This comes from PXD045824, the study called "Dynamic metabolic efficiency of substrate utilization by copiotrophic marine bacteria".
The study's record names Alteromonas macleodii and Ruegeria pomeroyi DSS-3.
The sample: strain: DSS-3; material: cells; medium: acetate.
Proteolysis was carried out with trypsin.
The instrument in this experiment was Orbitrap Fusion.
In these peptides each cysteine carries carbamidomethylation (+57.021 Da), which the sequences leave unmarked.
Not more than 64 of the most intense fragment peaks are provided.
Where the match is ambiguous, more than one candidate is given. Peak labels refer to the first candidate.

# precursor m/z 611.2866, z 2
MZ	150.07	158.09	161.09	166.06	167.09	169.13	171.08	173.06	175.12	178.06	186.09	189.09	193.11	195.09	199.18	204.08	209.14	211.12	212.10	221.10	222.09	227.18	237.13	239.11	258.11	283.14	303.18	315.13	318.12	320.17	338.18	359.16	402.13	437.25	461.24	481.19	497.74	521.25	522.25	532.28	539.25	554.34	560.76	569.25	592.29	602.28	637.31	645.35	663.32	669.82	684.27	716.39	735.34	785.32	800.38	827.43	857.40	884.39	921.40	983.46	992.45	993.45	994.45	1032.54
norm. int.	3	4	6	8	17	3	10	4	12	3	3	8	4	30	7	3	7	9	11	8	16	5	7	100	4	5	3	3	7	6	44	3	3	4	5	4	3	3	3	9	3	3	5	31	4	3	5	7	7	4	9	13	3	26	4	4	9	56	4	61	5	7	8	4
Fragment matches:
y1-NH3: 158.09
y1: 175.12
HV-CO internal: 209.14
a2: 211.12
b2-H2O: 221.10
HV internal: 237.13
b2: 239.11
y2-NH3: 318.12
b3-H2O: 320.17
b3: 338.18
b4: 437.25
y3-NH3: 481.19
y9²⁺: 560.76
y4: 569.25
precursor-H2O²⁺: 602.28
y5: 684.27
y6: 785.32
y7: 884.39
y8: 983.46
Assignment: THVVTDAYCR [99%]
Intensity explained: 59% | Backbone bonds with an ion: 7 of 9 | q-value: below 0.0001 | Protein match: Dihydrolipoyl dehydrogenase (SPO2222, Q5LRA7) | Taxon: Ruegeria pomeroyi | Residues whose order the peaks leave open: A7-C9